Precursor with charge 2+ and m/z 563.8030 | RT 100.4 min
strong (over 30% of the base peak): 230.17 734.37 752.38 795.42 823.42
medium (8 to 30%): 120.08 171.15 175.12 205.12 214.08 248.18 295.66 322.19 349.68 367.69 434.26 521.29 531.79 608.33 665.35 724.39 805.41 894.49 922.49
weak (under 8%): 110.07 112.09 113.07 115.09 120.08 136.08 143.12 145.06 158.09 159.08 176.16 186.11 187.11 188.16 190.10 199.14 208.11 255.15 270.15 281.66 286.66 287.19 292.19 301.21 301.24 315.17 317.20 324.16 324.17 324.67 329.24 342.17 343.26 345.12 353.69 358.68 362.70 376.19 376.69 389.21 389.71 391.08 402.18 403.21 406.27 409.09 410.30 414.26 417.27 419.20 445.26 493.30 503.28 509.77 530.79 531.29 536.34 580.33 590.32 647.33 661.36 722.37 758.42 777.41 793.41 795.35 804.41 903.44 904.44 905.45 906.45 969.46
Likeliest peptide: (tmt)-GFSSGSAVVS, 99%
Modifications: a TMT 6/10/11-plex tag on the N-terminus
Molecular formula: C46[13C]4H80N11[15N]O17
Calculated mass: 1125.5869 Da
Bond coverage: 8 of 9
Measured neutral mass: 1125.591 Da
Order not fixed by the main ion series: V9-S10
Explained peaks:
- y2+, 205.12
- b1+, 287.19
- b2+, 434.26
- b3+, 521.29
- b4+, 608.33
- b5+, 665.35
- b6+, 752.38
- b7+, 823.42
- b8+, 922.49
- y2-H2O+, 187.11
- b3-H2O+, 503.28
- b4-H2O+, 590.32
- b6-H2O+, 734.37
- b7-H2O+, 805.41
- a2+, 406.27
- a3+, 493.30
- a4+, 580.33
- a6+, 724.39
- a7+, 795.42
- a8+, 894.49
- SG internal, 145.06
- SA internal, 159.08
- VV-CO internal, 171.15
- VV internal, 199.14
- GSAV internal, 315.17
- immonium F, 120.08
- tag ion, 230.17

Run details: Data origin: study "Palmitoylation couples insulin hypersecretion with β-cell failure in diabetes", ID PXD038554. The biological source of the sample is Mus musculus. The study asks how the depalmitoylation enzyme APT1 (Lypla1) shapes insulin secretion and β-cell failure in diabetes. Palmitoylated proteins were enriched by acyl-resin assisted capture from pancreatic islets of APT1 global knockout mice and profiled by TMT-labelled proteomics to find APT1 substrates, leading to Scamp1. Sample conditions: material: pancreatic islets; extract: acyl-RAC palmitoylated protein enrichment. The peptides result from digestion with trypsin. Source instrument: Q Exactive HF.